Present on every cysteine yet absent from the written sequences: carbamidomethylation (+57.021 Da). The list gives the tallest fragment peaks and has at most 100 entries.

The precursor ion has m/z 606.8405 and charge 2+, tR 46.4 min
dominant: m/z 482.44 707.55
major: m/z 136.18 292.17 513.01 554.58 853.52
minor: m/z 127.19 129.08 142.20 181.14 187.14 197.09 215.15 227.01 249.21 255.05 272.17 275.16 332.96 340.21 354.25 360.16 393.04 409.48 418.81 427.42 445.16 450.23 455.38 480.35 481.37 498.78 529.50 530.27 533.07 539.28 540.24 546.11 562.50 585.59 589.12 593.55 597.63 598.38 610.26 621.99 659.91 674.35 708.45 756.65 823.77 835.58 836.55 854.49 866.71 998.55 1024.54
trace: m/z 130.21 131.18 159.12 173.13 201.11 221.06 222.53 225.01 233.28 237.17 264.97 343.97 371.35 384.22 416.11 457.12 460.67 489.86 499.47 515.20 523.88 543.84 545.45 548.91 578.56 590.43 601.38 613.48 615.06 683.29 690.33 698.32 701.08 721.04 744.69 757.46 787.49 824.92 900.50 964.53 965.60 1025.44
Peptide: LTYQPAGPLPR (confidence 99%)
Precursor mass error: +0.2 ppm | Intensity explained: 30% | Backbone bonds with an ion: 6 of 10 | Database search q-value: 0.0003 | Observed mass: 1211.666 Da
Assignments: Imm-Y 136.18 | a2 187.14 | b2 215.15 | y2 272.17 | y4 482.44 | y5 539.28 | b6 674.35 | y7 707.55 | y7 isotope 708.45 | y8 835.58 | y8 isotope 836.55 | y9 998.55

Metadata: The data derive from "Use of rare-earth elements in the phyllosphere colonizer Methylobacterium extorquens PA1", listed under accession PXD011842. Sampled organism(s): Methylorubrum extorquens PA1. Experimental condition: strain: PA1; material: bacterial cells. Digested with trypsin. Which instrument and fragmentation? Orbitrap Fusion and HCD. The fragment scans are low resolution (about ±0.5 m/z).